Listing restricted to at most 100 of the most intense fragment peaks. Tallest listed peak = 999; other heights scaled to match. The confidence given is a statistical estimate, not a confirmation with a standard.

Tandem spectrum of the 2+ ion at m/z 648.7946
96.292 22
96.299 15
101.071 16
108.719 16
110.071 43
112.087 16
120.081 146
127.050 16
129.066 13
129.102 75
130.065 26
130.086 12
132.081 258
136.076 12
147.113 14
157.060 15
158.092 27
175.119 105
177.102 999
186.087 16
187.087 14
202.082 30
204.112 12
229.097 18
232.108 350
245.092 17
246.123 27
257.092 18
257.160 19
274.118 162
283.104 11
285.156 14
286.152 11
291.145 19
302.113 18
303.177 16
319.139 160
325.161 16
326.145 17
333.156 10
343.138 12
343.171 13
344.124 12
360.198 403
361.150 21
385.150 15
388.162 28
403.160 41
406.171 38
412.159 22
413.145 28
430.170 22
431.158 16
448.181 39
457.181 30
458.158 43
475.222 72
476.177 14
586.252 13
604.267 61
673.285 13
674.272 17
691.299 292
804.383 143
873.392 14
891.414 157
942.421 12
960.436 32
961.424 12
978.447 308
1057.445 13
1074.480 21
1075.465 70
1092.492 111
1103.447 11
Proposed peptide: [Carbamidomethyl]-FNSSLSEDGQR
P(correct): 85%
PTMs: carbamidomethylation on the N-terminus; Intensity explained: 68%; Cleavages seen: 10 of 10; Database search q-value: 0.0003; Organism: Escherichia coli; Neutral mass: 1295.575 Da; Order not fixed by the main ion series: none
Fragment ions:
m/z 101.07: imm. Q
m/z 112.09: imm. R-17
m/z 120.08: imm. F
m/z 158.09: y1-17
m/z 175.12: y1
m/z 177.10: a1
m/z 186.09: internal GQ
m/z 202.08: internal NS
m/z 286.15: y2-17
m/z 291.15: a2
m/z 302.11: b2-17
m/z 303.18: y2
m/z 319.14: b2
m/z 343.17: y3-17
m/z 360.20: y3
m/z 388.16: b3-18
m/z 406.17: b3
m/z 475.22: y4
m/z 476.18: b4-17
m/z 586.25: y5-18
m/z 604.27: y5
m/z 673.29: y6-18
m/z 674.27: y6-17
m/z 691.30: y6
m/z 804.38: y7
m/z 891.41: y8
m/z 960.44: y9-18
m/z 961.42: y9-17
m/z 978.45: y9
m/z 1074.48: y10-18
m/z 1075.47: y10-17
m/z 1092.49: y10

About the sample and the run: Sample source (organism): Escherichia coli. The digestion used trypsin. MS2 spectra: HCD, acquired on Q Exactive.